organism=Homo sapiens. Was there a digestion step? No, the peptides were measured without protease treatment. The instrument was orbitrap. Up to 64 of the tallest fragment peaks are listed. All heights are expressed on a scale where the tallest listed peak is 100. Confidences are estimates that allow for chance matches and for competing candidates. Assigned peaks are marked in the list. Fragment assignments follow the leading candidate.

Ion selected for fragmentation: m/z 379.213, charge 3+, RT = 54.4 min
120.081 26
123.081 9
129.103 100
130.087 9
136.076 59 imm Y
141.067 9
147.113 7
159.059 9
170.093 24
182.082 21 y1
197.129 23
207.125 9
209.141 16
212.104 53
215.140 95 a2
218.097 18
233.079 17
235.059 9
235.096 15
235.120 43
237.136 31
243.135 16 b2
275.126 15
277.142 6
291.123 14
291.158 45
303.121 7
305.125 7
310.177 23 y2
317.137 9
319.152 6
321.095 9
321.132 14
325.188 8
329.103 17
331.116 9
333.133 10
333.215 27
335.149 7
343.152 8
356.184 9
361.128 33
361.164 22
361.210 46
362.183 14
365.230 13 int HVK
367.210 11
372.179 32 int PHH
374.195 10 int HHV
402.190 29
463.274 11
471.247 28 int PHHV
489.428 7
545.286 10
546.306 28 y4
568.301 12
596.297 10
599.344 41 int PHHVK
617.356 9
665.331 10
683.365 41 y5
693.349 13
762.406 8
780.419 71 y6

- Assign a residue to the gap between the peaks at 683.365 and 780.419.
  Spacing 97.054 -> proline (P), residue mass 97.053.

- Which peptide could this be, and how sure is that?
  IELPHHVKY [near certain]

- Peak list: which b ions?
  b2.

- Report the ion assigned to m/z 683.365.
  At m/z 683.365: y5, corresponding to the last 5 residues (HHVKY), charge 1+.

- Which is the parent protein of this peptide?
  Phospholipid-transporting ATPase ABCA1 (ABCA1, O95477), residues 546 to 554.

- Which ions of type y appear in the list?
  y1, y2, y4, y5 and y6.